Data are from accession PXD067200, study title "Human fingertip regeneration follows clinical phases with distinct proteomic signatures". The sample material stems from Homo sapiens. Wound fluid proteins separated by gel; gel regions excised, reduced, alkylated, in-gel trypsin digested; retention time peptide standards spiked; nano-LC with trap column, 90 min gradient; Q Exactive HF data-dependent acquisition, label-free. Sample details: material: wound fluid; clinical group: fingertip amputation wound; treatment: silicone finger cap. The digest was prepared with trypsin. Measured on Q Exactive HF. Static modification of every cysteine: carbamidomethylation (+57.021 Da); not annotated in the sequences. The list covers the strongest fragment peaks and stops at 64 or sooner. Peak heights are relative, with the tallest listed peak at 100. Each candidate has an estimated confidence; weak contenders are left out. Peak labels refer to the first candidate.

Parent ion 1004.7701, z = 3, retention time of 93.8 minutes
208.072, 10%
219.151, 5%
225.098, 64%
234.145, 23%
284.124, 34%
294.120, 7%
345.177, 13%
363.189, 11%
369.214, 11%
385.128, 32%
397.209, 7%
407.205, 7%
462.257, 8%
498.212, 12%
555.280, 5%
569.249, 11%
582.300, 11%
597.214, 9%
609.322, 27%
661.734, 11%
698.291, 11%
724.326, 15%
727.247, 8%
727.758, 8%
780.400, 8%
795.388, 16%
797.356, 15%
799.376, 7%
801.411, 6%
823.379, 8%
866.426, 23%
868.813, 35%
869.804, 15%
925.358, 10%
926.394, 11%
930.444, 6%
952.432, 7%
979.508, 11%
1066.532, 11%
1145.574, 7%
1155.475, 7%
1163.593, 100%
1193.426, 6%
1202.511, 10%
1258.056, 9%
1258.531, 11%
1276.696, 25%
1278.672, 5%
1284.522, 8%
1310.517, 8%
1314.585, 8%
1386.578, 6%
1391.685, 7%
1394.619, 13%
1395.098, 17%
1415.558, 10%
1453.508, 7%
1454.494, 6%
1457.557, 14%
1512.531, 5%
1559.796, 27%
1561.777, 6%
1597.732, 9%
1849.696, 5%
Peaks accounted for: 234.145 -> y2 +SK | 363.189 -> y3 +E | 462.257 -> y4 +V | 609.322 -> y5 +F | 795.388 -> y7 +AD | 866.426 -> y8 +A | 979.508 -> y9 +L | 1066.532 -> y10 +S | 1163.593 -> y11 +P | 582.300 -> y11++ | 1559.796 -> y15 | 780.400 -> y15++ | 1258.056 -> y23++ | 1314.585 -> y24++ +I | 225.098 -> b2 +SH | 385.128 -> b3 +C | 498.212 -> b4 +I | 569.249 -> b5 +A | 698.291 -> b6 +E | 797.356 -> b7 +V | 926.394 -> b8 +E | 1193.426 -> b10 +ND[Cation:Ca] | 597.214 -> b10++ | 661.734 -> b11++ +E | 1453.508 -> b12 +M | 727.247 -> b12++ | 868.813 -> b15++ +PAD | 1849.696 -> b16 +L | 925.358 -> b16++ | 345.177 -> y3-H2O | 1145.574 -> y11-H2O | 284.124 -> PAD internal | 369.214 -> PSLA internal | 397.209 -> PADL internal | 555.280 -> PSLAAD internal
Leading candidate: SHCIAEVENDEMPADLPSLAADFVESK, carrying a calcium ion in place of two protons (+37.947 Da) at an undetermined site
ID confidence: 90%
Precursor neutral mass: 3011.288 Da